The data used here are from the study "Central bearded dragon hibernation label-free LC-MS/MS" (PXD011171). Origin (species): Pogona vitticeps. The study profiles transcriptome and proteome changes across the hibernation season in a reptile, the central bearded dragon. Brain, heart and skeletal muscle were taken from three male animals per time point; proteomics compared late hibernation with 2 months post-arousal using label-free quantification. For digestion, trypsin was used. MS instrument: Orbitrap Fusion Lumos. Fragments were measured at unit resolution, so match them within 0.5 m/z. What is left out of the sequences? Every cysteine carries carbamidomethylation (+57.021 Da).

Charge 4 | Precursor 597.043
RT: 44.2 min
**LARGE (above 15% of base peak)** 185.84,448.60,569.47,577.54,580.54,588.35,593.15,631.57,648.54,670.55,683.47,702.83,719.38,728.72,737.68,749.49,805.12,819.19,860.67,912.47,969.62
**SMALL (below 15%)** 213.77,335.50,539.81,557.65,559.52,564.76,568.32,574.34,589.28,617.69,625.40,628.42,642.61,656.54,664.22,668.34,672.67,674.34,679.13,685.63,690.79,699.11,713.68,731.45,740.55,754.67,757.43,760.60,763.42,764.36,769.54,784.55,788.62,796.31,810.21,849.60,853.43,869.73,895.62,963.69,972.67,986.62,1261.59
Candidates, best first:
  VLTKDLGGNAKCSEYTAEICR, 99%
Mods: only the fixed ones; Molecular formula: C99H165N29O35S2; Explained intensity: 49%; Cleavages seen: 8 of 20; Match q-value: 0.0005; Protein's organism: Pogona vitticeps; Residues whose order the peaks leave open: V1-K4, D5-L6, N9-E14, I19-R21
Ions assigned:
- y3, 448.60
- y4, 577.54
- y5, 648.54
- y6, 749.49
- y7, 912.47
- y17++, 972.67
- b6, 670.55
- b8, 784.55
- b14++, 737.68
- b15++, 819.19
- b16++, 869.73
- y6-H2O, 731.45
- y7-NH3, 895.62
- y15-H2O++, 849.60
- y17-H2O++, 963.69
- b14-H2O++, 728.72
- b15-H2O++, 810.21
- b16-H2O++, 860.67
- b10 or b18++, 969.62